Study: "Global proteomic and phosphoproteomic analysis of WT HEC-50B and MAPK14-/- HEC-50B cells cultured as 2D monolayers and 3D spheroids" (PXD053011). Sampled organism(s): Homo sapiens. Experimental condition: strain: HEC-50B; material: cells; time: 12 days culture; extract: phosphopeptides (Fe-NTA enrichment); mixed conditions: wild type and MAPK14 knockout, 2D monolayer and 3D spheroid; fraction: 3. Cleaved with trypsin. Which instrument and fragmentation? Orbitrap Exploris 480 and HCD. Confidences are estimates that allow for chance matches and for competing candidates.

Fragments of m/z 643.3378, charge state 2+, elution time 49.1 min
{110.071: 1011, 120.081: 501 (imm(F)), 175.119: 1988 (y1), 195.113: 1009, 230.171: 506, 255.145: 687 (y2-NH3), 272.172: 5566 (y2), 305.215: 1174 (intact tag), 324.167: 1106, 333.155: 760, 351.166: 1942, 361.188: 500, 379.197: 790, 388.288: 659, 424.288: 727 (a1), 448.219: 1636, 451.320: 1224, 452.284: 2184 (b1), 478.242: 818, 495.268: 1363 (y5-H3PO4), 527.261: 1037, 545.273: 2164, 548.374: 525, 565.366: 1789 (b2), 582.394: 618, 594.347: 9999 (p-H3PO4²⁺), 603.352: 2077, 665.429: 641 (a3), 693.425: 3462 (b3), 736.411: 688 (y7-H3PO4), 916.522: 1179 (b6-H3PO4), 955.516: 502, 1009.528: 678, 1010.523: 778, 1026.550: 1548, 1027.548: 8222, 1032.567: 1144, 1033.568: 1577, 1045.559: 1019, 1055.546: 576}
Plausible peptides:
1) [TMTpro]-FLQPGS[Phospho]PR | 0.99
Modifications: a TMTpro tag on the N-terminus and phosphorylation on S6; Chemical formula: C49[13C]7H90N13[15N]2O17P; Monoisotopic mass: 1284.6552 Da; Mass error: +4.5 ppm; Bonds covered: 5 of 7; Neutral mass: 1284.661 Da; Residues the ladder does not order: P4-S6